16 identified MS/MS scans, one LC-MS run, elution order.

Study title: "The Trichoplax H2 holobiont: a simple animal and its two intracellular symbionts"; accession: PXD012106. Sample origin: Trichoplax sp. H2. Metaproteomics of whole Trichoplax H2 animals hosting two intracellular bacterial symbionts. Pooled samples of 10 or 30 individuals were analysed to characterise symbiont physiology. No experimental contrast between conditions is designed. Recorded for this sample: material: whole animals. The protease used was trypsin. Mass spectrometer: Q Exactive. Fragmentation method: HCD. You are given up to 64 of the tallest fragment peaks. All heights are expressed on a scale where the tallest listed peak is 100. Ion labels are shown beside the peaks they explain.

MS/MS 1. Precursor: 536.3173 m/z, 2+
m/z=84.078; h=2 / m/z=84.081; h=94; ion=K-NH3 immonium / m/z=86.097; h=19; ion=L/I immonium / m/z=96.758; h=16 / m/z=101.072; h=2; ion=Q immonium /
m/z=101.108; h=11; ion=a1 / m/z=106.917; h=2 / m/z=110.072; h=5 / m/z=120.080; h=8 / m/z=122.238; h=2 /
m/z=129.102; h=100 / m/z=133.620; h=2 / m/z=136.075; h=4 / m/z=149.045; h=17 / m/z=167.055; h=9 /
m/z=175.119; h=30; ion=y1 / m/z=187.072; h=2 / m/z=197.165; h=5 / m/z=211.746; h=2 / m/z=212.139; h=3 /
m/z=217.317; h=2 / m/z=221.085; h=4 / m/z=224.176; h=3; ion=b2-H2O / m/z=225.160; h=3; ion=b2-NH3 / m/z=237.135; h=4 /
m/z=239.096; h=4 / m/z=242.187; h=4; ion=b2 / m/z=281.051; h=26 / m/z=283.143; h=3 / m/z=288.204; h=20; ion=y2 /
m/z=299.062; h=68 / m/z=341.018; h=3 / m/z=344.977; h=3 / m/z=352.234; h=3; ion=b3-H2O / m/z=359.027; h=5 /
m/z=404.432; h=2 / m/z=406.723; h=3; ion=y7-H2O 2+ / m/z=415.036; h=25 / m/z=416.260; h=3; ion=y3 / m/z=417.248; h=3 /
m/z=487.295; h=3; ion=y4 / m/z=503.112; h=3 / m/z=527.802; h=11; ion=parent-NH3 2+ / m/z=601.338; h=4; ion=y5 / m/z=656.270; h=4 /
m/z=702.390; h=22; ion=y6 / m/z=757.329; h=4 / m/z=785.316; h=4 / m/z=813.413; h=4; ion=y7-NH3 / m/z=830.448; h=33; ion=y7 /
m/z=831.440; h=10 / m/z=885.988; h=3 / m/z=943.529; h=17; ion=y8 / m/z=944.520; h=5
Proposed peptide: KLQTNAQLR
How sure: firm
Formula: C45H82N16O14
Explained intensity: 44%
Bonds covered: 8 of 8

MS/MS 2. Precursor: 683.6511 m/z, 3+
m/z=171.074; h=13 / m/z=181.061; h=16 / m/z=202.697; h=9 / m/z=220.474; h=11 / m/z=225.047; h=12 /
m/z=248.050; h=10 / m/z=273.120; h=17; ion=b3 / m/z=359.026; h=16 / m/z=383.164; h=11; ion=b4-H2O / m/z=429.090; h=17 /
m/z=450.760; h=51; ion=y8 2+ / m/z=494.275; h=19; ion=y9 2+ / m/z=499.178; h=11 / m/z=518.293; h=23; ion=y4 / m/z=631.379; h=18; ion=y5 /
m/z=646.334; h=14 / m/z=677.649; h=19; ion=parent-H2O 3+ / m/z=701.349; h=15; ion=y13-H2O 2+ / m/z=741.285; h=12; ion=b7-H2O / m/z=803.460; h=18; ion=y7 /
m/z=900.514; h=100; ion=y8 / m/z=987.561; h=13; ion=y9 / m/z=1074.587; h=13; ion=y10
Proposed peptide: QSGQNDEESSSPTAIENKK
How sure: good
Formula: C81H133N25O37
Explained intensity: 72%
Bonds covered: 7 of 18

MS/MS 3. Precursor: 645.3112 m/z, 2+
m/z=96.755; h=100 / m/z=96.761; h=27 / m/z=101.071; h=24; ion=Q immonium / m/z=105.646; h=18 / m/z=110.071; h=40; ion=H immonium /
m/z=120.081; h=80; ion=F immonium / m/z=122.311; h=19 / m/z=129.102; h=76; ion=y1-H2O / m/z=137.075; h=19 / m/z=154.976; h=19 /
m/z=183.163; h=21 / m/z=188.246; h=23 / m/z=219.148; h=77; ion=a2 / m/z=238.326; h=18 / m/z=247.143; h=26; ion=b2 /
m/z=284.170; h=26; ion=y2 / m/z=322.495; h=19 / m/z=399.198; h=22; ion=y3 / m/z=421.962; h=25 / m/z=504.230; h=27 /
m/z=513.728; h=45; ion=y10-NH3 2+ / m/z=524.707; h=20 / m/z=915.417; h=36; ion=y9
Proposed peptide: VFQSSGDAVDHK
How sure: good
Formula: C55H84N16O20
Explained intensity: 56%
Bonds covered: 4 of 11

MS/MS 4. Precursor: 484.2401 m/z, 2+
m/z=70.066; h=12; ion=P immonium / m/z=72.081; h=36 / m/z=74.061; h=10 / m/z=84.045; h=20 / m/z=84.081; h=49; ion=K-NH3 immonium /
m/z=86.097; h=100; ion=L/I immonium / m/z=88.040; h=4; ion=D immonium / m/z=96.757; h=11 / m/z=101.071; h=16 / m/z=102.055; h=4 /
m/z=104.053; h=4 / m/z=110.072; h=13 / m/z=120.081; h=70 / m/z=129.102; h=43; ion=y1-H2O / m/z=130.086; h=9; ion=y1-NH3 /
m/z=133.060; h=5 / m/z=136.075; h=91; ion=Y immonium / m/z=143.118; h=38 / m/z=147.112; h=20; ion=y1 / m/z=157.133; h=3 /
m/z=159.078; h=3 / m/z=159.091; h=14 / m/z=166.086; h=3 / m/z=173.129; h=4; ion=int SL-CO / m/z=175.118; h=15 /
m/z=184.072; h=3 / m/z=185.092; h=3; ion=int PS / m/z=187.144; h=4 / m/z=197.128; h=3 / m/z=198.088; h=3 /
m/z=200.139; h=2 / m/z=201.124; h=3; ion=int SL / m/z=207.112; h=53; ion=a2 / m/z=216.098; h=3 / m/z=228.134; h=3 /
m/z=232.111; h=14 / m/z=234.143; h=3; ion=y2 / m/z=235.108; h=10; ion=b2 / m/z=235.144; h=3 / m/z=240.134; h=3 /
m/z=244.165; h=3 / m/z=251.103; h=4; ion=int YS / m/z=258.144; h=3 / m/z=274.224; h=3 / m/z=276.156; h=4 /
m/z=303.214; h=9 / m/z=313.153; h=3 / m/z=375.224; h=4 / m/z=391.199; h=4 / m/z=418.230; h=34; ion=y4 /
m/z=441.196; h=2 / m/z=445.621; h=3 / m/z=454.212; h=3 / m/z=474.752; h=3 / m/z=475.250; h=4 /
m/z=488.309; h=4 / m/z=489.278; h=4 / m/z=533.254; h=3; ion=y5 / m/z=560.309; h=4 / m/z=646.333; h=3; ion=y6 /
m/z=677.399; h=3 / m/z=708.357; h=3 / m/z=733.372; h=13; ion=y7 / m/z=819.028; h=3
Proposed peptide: AYSLDPSSK
How sure: firm
Formula: C42H66N10O16
Explained intensity: 55%
Bonds covered: 6 of 8

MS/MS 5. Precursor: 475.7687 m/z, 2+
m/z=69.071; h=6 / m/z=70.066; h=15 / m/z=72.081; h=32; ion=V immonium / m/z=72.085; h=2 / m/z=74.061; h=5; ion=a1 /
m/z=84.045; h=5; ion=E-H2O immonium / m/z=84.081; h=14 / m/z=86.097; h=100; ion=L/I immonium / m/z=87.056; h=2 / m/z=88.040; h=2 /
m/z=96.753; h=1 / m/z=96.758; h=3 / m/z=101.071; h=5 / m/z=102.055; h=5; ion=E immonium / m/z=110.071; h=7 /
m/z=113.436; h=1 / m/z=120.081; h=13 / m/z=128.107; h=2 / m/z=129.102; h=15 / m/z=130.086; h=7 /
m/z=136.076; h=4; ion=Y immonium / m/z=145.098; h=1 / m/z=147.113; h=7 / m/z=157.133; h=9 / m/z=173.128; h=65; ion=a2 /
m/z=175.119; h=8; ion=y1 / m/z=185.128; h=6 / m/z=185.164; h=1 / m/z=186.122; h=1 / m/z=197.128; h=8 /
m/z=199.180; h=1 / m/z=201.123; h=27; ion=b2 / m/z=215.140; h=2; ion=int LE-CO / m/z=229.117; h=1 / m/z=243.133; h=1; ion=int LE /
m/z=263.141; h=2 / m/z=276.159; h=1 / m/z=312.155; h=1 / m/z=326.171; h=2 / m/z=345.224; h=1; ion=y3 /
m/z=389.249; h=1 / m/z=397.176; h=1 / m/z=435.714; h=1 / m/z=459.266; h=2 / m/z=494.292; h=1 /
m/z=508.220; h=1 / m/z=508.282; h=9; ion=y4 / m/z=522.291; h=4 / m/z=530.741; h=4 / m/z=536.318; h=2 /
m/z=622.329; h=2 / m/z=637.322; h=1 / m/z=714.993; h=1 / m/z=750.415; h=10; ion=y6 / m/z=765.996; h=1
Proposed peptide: TVLEYGIR
How sure: firm
Formula: C43H71N11O13
Explained intensity: 63%
Bonds covered: 4 of 7

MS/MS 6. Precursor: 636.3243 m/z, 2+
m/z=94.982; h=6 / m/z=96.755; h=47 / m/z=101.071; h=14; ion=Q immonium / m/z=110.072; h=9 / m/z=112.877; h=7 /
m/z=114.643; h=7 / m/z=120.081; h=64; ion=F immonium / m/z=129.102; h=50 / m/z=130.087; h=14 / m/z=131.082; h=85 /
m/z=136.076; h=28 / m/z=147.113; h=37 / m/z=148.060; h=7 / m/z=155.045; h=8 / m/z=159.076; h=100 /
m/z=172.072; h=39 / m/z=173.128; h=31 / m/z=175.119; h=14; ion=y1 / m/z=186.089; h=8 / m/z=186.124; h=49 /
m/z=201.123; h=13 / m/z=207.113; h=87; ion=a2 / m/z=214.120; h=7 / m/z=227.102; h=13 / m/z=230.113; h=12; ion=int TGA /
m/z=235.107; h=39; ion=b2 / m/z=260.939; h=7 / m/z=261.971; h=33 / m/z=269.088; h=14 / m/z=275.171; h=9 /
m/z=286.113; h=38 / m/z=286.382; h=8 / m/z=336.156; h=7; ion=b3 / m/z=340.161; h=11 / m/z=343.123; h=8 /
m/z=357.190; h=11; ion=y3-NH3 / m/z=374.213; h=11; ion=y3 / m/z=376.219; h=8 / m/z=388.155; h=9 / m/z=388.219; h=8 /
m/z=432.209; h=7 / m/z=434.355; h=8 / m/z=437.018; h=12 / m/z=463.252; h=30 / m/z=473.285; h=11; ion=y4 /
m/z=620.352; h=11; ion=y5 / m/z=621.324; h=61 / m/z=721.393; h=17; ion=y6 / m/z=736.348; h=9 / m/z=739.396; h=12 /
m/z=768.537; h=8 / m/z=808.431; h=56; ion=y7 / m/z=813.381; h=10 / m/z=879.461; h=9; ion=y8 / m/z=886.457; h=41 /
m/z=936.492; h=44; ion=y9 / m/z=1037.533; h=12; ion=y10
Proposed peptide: SFTGASTFVAQR
How sure: firm
Formula: C56H86N16O18
Explained intensity: 31%
Bonds covered: 9 of 11
Further peaks fit a co-eluting peptide: GNNVFYISTQK, charge 2, m/z 635.83; its peaks: y1 at 147.113, b2 at 172.072, y2 at 275.171, b3 at 286.113, y3 at 376.219, y4 at 463.252, y6 at 739.396

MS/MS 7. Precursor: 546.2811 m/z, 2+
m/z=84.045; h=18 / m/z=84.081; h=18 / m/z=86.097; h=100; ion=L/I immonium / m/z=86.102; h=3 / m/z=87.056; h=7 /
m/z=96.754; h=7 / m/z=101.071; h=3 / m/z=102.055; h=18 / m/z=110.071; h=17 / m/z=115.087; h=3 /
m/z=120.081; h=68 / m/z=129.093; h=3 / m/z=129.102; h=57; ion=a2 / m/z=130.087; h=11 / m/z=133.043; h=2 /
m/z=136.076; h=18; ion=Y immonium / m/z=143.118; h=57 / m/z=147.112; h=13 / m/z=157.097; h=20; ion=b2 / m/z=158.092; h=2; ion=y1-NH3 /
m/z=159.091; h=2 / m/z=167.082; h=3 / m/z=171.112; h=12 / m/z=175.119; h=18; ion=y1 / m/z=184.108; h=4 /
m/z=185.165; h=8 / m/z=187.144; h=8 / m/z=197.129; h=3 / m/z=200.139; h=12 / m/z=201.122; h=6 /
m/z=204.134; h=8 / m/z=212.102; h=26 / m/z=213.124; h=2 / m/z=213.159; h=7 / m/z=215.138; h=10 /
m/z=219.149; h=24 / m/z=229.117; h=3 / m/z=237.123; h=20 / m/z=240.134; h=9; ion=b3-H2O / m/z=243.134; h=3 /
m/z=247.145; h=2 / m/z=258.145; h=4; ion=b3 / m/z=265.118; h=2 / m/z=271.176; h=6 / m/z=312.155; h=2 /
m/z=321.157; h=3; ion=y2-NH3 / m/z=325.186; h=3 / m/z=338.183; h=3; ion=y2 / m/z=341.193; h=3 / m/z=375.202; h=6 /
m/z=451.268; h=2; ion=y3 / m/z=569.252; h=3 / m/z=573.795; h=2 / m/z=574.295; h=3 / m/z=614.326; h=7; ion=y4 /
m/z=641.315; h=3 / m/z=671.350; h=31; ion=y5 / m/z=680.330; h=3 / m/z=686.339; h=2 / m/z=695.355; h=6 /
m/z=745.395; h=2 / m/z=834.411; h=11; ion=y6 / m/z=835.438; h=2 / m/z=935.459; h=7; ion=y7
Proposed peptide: GVTYGYLYR
How sure: firm
Formula: C52H74N12O14
Explained intensity: 39%
Bonds covered: 7 of 8

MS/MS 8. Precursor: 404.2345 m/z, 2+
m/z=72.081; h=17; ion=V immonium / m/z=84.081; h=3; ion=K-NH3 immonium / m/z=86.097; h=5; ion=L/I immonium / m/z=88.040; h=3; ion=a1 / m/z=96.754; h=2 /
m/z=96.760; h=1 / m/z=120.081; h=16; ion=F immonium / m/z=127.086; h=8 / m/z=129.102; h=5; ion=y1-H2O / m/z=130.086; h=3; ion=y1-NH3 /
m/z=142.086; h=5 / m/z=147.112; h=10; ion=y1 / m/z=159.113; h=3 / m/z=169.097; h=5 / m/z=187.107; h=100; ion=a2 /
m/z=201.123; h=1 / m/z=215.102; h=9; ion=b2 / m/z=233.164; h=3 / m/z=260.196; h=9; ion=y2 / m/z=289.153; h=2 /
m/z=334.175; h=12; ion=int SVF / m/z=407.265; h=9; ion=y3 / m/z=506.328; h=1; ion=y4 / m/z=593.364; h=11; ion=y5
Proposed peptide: DVSVFLK
How sure: firm
Formula: C38H62N8O11
Explained intensity: 88%
Bonds covered: 5 of 6

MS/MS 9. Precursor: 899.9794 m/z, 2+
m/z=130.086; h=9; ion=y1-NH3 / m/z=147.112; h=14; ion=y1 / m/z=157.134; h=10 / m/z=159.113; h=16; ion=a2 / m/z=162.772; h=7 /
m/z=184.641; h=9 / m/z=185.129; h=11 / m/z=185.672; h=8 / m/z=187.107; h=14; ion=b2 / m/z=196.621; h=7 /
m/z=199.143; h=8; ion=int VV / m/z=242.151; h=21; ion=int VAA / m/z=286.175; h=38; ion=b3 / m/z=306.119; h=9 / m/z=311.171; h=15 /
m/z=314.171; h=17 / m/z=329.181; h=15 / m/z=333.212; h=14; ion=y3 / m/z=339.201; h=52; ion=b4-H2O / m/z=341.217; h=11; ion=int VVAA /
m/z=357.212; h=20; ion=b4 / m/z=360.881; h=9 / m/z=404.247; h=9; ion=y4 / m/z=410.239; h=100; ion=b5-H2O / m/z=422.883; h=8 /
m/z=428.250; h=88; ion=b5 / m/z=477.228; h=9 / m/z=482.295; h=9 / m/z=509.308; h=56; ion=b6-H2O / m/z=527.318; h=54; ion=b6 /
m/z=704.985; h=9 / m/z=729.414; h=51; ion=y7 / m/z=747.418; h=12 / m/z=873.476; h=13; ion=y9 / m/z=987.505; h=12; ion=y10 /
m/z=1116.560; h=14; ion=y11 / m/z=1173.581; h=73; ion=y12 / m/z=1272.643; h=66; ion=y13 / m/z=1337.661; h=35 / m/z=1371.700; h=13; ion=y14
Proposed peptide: SVVAAVVGENGSPIDASVK
How sure: firm
Formula: C77H131N21O28
Explained intensity: 79%
Bonds covered: 13 of 18

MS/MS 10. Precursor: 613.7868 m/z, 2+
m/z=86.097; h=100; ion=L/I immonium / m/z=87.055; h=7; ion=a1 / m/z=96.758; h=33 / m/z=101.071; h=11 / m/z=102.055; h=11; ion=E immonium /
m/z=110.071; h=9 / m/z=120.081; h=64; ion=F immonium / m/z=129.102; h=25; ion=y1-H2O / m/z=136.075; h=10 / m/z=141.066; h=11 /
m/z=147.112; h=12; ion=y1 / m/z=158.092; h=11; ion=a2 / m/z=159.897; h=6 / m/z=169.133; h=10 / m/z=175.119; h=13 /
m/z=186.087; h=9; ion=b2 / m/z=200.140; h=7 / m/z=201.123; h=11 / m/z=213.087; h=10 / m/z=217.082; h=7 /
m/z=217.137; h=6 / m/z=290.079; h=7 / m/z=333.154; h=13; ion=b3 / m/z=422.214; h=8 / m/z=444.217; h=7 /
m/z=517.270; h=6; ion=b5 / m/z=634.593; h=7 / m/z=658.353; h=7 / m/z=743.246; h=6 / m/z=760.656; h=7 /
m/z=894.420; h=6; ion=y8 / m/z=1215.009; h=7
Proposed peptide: NAFALFDEDGK
How sure: good
Formula: C55H79N13O19
Explained intensity: 57%
Bonds covered: 4 of 10

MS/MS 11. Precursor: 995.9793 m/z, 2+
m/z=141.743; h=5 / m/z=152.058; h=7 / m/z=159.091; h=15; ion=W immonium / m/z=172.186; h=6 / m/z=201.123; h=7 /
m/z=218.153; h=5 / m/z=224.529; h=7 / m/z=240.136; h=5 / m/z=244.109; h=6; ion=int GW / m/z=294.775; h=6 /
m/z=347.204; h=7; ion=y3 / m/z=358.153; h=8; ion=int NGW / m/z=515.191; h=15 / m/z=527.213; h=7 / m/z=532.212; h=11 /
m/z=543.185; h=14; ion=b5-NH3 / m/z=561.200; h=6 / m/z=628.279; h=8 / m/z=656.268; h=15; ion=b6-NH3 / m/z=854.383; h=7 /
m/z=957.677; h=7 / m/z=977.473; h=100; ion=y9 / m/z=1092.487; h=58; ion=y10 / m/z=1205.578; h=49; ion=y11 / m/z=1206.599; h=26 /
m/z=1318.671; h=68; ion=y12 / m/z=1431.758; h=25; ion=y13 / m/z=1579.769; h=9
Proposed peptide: SDNGWIIIDPMTATETAR
How sure: good
Formula: C85H135N23O30S
Explained intensity: 72%
Bonds covered: 6 of 17

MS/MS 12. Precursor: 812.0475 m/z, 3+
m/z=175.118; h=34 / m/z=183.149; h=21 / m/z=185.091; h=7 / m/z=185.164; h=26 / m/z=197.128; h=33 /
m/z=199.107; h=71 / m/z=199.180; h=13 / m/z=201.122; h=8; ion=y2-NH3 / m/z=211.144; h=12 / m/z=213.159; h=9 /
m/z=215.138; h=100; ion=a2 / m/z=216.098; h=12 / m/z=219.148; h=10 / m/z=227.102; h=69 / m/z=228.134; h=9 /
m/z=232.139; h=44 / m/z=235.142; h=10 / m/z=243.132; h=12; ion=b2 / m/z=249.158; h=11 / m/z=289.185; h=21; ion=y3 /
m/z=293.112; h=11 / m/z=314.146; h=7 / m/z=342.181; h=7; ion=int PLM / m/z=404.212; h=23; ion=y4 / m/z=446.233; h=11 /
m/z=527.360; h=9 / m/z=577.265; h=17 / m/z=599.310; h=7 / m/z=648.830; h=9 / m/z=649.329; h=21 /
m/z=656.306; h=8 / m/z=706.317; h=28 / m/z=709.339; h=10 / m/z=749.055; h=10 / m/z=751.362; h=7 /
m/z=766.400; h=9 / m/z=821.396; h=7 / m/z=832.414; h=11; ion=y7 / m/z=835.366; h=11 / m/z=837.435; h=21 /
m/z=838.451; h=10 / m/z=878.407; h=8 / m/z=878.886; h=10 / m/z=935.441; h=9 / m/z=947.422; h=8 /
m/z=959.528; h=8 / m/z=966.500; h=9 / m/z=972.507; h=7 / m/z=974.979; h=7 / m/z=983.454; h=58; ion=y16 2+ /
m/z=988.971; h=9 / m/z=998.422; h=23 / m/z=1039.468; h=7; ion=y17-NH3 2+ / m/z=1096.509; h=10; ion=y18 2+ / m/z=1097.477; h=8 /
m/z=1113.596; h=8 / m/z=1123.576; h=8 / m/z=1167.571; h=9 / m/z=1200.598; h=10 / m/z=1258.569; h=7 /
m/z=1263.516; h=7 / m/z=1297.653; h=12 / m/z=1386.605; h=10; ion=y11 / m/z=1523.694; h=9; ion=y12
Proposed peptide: ELPEPLMTHEFYDEWIDAAK
How sure: good
Formula: C112H160N24O35S
Explained intensity: 26%
Bonds covered: 7 of 19

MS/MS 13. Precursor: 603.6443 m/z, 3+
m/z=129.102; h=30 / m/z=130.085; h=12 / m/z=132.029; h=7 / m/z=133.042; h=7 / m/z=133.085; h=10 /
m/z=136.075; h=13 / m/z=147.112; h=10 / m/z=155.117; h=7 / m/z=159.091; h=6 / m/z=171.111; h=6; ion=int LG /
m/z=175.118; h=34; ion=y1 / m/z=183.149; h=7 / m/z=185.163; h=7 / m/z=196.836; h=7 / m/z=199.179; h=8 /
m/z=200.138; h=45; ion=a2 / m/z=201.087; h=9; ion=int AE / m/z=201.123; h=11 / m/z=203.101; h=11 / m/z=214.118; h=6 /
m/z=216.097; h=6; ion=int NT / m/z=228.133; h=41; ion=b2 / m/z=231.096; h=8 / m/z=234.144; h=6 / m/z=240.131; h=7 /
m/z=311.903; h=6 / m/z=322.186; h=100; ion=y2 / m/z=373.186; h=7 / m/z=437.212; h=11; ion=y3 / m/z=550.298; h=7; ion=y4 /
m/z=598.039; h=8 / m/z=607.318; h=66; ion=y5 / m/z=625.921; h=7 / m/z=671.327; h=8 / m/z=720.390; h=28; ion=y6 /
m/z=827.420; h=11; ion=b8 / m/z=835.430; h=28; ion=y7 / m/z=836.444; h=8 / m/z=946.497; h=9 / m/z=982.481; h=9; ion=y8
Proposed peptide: NIINTAEAFDLGLDFR
How sure: firm
Formula: C81H125N21O26
Explained intensity: 63%
Bonds covered: 9 of 15

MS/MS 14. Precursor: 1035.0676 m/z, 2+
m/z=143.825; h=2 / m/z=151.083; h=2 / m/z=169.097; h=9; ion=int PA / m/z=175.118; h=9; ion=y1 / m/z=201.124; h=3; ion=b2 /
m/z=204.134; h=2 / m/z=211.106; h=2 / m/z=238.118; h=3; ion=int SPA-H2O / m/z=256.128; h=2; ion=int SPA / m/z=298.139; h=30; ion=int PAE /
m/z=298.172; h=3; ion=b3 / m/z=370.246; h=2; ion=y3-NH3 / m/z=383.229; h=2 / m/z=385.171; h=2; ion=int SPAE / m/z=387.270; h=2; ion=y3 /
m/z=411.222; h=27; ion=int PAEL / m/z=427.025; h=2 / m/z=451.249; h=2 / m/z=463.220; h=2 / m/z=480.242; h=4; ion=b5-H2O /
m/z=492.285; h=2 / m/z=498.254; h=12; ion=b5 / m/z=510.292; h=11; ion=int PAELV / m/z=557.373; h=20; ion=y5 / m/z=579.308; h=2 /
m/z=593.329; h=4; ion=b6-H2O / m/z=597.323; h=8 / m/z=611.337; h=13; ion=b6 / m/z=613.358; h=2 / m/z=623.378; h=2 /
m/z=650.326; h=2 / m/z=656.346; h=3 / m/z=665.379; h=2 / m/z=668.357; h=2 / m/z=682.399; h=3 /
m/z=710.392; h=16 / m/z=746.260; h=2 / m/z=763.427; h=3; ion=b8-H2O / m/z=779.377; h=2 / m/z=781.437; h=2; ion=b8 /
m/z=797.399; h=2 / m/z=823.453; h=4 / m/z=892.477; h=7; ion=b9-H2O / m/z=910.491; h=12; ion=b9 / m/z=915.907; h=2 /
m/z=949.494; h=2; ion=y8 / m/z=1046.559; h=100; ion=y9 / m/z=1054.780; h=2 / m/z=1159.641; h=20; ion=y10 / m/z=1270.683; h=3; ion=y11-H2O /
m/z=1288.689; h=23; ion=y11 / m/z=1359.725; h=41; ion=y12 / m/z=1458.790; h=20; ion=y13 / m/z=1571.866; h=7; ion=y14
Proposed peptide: LSPAELVAEIPNYDGLIVR
How sure: firm
Formula: C94H153N23O29
Explained intensity: 84%
Bonds covered: 12 of 18

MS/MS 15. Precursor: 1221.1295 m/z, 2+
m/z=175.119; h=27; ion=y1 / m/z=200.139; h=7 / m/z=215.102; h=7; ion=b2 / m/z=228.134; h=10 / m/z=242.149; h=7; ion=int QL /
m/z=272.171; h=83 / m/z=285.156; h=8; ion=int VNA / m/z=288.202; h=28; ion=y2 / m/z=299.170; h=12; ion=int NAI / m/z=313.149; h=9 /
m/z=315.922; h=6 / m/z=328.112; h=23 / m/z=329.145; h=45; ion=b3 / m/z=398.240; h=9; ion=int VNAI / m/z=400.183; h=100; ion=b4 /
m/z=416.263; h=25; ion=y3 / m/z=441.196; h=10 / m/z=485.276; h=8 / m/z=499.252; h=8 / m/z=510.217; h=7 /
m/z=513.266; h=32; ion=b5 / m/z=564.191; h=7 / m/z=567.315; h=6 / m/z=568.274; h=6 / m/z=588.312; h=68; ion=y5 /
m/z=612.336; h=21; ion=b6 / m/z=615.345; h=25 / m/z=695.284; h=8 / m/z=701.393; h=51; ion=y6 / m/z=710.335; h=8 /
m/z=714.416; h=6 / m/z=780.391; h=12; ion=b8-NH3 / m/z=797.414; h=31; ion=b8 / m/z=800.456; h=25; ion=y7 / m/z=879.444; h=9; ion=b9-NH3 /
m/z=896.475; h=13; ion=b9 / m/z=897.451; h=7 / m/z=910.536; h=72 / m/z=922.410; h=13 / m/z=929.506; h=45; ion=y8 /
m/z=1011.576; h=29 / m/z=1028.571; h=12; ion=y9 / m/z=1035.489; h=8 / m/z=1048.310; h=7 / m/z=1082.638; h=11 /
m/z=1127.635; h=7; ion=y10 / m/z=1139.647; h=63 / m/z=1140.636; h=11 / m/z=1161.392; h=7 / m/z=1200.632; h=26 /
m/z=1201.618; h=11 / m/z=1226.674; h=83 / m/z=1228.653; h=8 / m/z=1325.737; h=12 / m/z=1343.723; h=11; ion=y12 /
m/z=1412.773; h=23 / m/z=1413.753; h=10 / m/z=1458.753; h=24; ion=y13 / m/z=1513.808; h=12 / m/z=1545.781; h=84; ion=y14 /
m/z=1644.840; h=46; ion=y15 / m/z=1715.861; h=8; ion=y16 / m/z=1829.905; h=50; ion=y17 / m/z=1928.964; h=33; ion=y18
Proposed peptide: DVNAIVNAVSDSEVVEVIGDQLR
How sure: firm
Formula: C103H173N29O39
Explained intensity: 57%
Bonds covered: 19 of 22

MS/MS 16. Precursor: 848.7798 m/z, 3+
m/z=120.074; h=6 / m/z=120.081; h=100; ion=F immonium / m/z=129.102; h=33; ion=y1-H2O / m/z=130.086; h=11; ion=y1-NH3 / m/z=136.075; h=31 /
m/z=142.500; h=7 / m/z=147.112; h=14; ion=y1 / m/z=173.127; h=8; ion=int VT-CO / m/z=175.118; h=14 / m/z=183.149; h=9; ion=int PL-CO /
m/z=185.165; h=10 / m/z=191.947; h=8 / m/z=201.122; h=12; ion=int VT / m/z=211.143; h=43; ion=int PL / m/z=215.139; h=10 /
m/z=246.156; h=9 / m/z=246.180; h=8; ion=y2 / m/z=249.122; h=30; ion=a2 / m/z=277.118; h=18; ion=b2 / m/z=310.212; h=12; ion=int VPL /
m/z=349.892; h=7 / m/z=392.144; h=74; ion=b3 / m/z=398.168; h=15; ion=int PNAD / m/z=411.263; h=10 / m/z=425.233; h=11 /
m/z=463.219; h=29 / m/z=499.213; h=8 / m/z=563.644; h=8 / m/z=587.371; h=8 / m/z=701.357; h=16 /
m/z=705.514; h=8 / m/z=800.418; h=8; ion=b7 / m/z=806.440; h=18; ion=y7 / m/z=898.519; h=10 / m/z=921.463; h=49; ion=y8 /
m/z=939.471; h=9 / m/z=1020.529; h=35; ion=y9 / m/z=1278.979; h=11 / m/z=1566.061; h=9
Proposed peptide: FEDVPLVTPNADLLVDGLNFEVK
How sure: good
Formula: C117H182N26O37
Explained intensity: 68%
Bonds covered: 8 of 22